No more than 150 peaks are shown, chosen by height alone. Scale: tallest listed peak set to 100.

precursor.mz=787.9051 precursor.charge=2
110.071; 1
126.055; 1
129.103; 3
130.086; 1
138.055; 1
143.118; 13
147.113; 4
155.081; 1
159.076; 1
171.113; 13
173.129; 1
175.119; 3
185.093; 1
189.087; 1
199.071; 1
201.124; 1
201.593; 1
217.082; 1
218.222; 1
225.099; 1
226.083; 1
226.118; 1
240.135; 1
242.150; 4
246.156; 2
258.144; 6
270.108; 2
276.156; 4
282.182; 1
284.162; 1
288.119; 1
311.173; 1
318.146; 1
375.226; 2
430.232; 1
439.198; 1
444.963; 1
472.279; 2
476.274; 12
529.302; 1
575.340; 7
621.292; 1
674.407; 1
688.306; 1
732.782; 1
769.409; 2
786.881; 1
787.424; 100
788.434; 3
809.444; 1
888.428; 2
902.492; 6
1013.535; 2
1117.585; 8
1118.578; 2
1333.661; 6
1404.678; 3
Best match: AVASESQNNVVTVEK
Match confidence: secure, 99%
Alternatives: -
Molecular formula: C65H111N19O26 | Theoretical neutral mass: 1573.7948 Da | Error: +0.6 ppm | Matched intensity: 42% | Bond coverage: 10 of 14 | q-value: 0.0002 | From protein: Uncharacterized protein LOC102655220 (LOC102655220, A0A7M7H6T6) | Observed mass: 1573.796 Da
Matched peaks: 129.103 y1-18, 130.086 y1-17, 143.118 a2, 147.113 y1, 159.076 AS internal, 171.113 b2, 173.129 VT-28 internal, 189.087 SE-28 internal, 199.071 SE-18 internal, 201.124 VT internal, 217.082 SE internal, 242.150 b3, 258.144 y2-18, 270.108 ASE-18 internal, 276.156 y2, 288.119 ASE internal, 311.173 b4-18, 375.226 y3, 476.274 y4, 575.340 y5, 674.407 y6, 902.492 y8, 1013.535 y9-17, 1117.585 y10, 1333.661 y12

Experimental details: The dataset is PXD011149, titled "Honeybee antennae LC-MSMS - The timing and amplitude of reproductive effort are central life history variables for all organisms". Species of origin: Apis mellifera. Nurse bee antennae homogenized in liquid nitrogen, urea/thiourea/CHAPS lysis, trypsin digestion, high pH reversed-phase fractionation into 7 fractions; nano-LC-MS/MS on Q Exactive HF with EASY-nLC 1200; label-free quantification in PEAKS. The proteins were cleaved with trypsin.